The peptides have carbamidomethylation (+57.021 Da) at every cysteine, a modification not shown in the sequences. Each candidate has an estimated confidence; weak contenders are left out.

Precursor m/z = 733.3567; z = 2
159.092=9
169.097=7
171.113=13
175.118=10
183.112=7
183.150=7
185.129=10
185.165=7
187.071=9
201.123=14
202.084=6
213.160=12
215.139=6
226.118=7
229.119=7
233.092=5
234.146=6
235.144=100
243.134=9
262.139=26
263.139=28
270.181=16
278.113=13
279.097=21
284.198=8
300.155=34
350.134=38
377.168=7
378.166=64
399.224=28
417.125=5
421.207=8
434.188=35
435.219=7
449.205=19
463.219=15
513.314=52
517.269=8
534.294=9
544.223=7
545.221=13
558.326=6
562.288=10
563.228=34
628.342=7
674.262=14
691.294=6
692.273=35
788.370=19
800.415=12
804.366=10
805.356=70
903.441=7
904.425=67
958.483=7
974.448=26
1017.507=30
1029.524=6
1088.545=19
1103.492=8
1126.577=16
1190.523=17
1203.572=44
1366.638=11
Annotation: 185.129 -> int. AL, 185.165 -> int. LV-CO, 187.071 -> int. DA, 213.160 -> int. LV, 215.139 -> int. LE-CO, 235.144 -> a2, 243.134 -> int. LE, 262.139 -> y2, 263.139 -> b2, 279.097 -> int. YD, 284.198 -> int. ALV, 300.155 -> int. DAL, 350.134 -> int. YDA, 377.168 -> y3, 378.166 -> b3, 399.224 -> int. DALV, 417.125 -> int. EGN[Deamidated]D, 421.207 -> a4, 434.188 -> y4, 449.205 -> b4, 463.219 -> int. YDAL, 534.294 -> a5, 545.221 -> y5-H2O, 562.288 -> b5, 563.228 -> y5, 674.262 -> y6-H2O, 692.273 -> y6, 805.356 -> y7, 904.425 -> y8, 1017.507 -> y9, 1088.545 -> y10, 1203.572 -> y11, 1366.638 -> y12
Best candidate: VYDALVLEEGN[Deamidated]DK
Chance of being right: 99%
Elemental formula: C64H100N14O25; Precursor error: +0.3 ppm; Share of listed intensity explained: 71%; Bonds covered: 11 of 12; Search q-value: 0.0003; Source protein: ATP synthase subunit beta (atpD, Q1LHL0); Precursor neutral mass: 1464.699 Da

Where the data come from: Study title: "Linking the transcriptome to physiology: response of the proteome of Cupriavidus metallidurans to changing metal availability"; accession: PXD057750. Organism: Cupriavidus metallidurans CH34. The sample: medium: Tris-buffered mineral salt medium with sodium gluconate. Digestion of the proteins employed trypsin. Instrument: Orbitrap Exploris 480, HCD.